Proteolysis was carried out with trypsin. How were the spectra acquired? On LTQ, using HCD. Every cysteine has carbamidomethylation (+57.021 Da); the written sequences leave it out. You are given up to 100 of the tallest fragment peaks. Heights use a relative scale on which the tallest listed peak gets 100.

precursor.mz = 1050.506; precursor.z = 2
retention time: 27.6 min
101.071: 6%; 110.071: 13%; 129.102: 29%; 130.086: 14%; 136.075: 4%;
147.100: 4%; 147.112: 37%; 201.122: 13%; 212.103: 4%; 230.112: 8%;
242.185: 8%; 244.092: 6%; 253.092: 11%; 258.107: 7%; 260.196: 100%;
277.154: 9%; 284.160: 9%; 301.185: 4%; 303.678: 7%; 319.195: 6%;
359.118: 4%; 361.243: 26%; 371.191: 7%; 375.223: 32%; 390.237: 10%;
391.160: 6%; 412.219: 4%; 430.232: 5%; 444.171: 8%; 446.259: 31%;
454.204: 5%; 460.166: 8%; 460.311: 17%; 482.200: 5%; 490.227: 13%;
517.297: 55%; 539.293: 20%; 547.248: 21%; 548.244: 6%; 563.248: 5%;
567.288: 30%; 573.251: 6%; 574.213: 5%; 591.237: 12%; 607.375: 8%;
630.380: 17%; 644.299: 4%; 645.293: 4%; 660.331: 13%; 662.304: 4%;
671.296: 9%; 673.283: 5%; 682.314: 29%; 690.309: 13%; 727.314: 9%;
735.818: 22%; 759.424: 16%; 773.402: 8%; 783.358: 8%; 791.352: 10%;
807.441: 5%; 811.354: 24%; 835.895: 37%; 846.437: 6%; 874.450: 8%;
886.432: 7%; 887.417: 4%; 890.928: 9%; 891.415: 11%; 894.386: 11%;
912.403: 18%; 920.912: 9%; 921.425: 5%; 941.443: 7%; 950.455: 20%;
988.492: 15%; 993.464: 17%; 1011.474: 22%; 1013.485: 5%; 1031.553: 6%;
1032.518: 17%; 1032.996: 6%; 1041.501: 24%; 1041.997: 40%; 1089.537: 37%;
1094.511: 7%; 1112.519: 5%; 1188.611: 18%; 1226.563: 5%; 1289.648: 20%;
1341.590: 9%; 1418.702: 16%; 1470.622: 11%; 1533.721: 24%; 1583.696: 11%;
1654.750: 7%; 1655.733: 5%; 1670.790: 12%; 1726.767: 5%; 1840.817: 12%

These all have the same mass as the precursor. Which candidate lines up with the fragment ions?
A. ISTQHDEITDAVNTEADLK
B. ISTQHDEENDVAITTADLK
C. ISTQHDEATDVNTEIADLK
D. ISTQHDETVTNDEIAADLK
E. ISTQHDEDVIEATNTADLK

Candidate D, ISTQHDETVTNDEIAADLK. Looking at matched b and y ions, we get 18 for A, 18 for B, 18 for C, 33 for D and 18 for E.

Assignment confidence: 99%
What each peak is: 101.071 imm. Q | 110.071 imm. H | 129.102 y(1)-H2O | 130.086 y(1)-NH3 | 147.112 y(1) | 201.122 b(2) | 212.103 int TQ-H2O | 230.112 int TQ | 242.185 y(2)-H2O | 253.092 int HD | 258.107 int AAD | 260.196 y(2) | 284.160 b(3)-H2O | 359.118 int NDE | 371.191 int IAAD | 375.223 y(3) | 412.219 b(4)-H2O | 430.232 b(4) | 446.259 y(4) | 454.204 int STQH | 460.166 int TNDE | 482.200 int TQHD | 517.297 y(5) | 539.293 a(5) | 548.244 b(10)-NH3++ | 567.288 b(5) | 630.380 y(6) | 671.296 b(12)++ | 682.314 b(6) | 735.818 b(13)++ | 759.424 y(7) | 783.358 b(14)-H2O++ | 811.354 b(7) | 835.895 y(15)++ | 874.450 y(8) | 890.928 y(16)-H2O++ | 891.415 y(16)-NH3++ | 894.386 b(8)-H2O | 912.403 b(8) | 920.912 b(17)++ | 941.443 y(17)-H2O++ | 950.455 y(17)++ | 988.492 y(9) | 993.464 b(9)-H2O | 1011.474 b(9) | 1041.501 precursor-H2O++ | 1041.997 precursor-NH3++ | 1089.537 y(10) | 1094.511 b(10)-H2O | 1112.519 b(10) | 1188.611 y(11) | 1226.563 b(11) | 1289.648 y(12) | 1341.590 b(12) | 1418.702 y(13) | 1470.622 b(13) | 1533.721 y(14) | 1654.750 b(15) | 1670.790 y(15) | 1840.817 b(17)